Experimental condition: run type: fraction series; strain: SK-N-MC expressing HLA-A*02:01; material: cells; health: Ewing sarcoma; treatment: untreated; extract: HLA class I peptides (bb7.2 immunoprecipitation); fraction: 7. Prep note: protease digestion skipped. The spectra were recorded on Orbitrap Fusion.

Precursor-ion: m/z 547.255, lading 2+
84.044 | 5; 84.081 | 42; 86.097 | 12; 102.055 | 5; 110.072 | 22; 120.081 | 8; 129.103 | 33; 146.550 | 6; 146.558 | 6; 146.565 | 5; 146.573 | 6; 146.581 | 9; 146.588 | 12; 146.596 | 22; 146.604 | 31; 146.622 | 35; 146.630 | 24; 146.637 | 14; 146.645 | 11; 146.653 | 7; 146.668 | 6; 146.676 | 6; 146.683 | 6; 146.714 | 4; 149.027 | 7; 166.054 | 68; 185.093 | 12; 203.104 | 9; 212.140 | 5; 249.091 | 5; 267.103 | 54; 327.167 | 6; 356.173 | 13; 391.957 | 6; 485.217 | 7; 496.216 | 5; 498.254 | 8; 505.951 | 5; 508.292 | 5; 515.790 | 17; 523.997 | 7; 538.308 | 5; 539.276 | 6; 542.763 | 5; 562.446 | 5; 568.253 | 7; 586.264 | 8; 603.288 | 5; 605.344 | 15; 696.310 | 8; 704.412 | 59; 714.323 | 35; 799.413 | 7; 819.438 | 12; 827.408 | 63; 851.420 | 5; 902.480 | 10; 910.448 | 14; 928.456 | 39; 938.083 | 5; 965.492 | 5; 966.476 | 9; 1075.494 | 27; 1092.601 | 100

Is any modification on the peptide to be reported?
Yes; oxidation on M9.

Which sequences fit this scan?
FAHETQITM(+15.99)
Probability: 99%

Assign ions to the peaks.
84.044 [immonium E-H2O], 86.097 [immonium L/I], 102.055 [immonium E], 110.072 [immonium H], 120.081 [immonium F], 166.054 [y1], 203.104 [y2-CH4SO], 249.091 [y2-H2O], 267.103 [y2], 356.173 [b3], 485.217 [b4], 496.216 [int(HETQ)], 568.253 [b5-H2O], 586.264 [b5], 696.310 [b6-H2O], 714.323 [b6], 799.413 [a7], 827.408 [b7], 910.448 [b8-H2O], 928.456 [b8]
Probably mixed in: KM(+15.99)DPVAYRV/2 at m/z 547.79, with 508.292 [y4], 704.412 [y6], 819.438 [y7], 966.476 [y8]